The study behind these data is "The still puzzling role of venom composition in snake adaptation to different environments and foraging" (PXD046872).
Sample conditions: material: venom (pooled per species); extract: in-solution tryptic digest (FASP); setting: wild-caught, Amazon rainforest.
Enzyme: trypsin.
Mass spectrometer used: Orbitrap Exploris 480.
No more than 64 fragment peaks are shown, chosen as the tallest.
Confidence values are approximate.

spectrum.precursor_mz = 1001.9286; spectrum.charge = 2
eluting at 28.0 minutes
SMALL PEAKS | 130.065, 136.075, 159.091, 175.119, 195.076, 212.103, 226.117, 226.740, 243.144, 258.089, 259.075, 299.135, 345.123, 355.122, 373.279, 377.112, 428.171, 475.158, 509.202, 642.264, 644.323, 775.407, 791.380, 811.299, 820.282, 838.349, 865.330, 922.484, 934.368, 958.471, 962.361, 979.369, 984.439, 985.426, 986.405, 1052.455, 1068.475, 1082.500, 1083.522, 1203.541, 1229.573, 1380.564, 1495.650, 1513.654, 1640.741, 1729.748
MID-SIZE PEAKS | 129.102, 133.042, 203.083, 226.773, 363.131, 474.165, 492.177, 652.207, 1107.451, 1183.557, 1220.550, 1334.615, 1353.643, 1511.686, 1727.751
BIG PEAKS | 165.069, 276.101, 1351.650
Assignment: M(+15.99)QSEC(+57.02)PATC(+57.02)FC(+57.02)QNKII
Certainty: secure
Other contenders: none found
Mods: oxidation on M1, carbamidomethylation on C5, carbamidomethylation on C9 and carbamidomethylation on C11
Elemental formula: C81H131N23O28S4
Bond coverage: 9 of 15
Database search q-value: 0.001
Cleavage: one end was not made by the enzyme
Order not shown by the fragments: M1-Q2, P6-A7, C11-N13, K14-I16
Peak annotations: immonium C(cam) (133.042) | b2-CH4SO (212.103) | int NK (243.144) | b2-H2O (258.089) | b2-NH3 (259.075) | b2 (276.101) | b3-CH4SO (299.135) | b3-H2O (345.123) | b3 (363.131) | y3 (373.279) | int SEC(+57.02) (377.112) | b4-H2O (474.165) | b4-NH3 (475.158) | b4 (492.177) | b5 (652.207) | y6 (775.407) | b7 (820.282) | y7 (922.484) | y8 (1082.500) | y9 (1183.557) | y11-NH3 (1334.615) | y11 (1351.650) | y12 (1511.686) | y13 (1640.741) | y14 (1727.751)